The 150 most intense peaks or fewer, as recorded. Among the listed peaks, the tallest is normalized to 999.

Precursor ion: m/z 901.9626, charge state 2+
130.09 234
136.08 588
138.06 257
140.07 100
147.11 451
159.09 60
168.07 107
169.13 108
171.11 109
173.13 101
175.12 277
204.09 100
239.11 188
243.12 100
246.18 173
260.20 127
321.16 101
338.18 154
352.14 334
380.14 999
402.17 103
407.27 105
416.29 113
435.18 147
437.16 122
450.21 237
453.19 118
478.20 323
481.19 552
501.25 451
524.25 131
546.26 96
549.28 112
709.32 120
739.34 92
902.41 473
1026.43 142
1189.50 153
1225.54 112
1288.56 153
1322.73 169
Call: C(+39.99)VHTPVEGYYVVAVVK, 70% or none of these, 30%
Peak annotations: 380.14 (b3) | 136.08 (immonium Y) | 481.19 (b4) | 147.11 (y1) | 352.14 (a3) | 130.09 (y1-NH3) | 239.11 (internal-HT) | 246.18 (y2) | 1322.73 (y12) | 338.18 (internal-VHT) | 1189.50 (b10) | 1288.56 (b11) | 1026.43 (b9) | 709.32 (internal-PVEGYY) | 453.19 (a4) | 416.29 (y4) | 171.11 (internal-VA) | 546.26 (internal-PVEGY)

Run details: Species sampled: Equus caballus. Sample conditions: material: synovial fluid; health: healthy; collection: post mortem, abattoir; extract: ProteoMiner low-abundance protein enrichment, on-bead tryptic digest. The peptides result from digestion with trypsin. MS used: Q Exactive.